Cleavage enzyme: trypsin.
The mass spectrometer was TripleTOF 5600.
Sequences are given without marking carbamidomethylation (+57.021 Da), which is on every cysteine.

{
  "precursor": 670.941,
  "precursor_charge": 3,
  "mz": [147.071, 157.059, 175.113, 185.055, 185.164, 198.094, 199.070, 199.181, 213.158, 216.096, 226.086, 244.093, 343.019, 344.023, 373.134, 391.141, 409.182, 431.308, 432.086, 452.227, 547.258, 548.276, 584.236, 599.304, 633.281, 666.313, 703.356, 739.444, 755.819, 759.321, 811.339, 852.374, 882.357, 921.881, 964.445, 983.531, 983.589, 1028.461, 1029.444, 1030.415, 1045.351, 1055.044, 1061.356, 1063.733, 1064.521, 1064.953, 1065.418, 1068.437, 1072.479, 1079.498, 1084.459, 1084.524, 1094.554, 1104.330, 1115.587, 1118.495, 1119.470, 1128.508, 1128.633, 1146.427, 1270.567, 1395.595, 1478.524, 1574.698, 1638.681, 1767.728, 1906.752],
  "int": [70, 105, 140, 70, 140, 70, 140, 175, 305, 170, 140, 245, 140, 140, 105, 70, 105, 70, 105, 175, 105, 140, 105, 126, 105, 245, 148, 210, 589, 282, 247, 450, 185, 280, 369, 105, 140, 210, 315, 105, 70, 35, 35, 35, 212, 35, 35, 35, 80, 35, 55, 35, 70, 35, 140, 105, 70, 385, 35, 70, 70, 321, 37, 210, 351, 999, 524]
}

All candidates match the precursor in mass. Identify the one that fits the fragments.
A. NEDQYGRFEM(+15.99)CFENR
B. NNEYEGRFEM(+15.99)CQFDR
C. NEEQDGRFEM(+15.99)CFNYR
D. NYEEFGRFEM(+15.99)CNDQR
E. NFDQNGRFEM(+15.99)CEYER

Choose C, NEEQDGRFEM(+15.99)CFNYR.

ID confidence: 0.99
Interpreted peaks: 216.096 is a2; 226.086 is b2-18; 244.093 is b2; 373.134 is b3; 452.227 is y3; 599.304 is y4; 755.819 is y11^2; 759.321 is y5; 811.339 is b7-18; 1395.595 is y10; 1638.681 is y12; 1767.728 is y13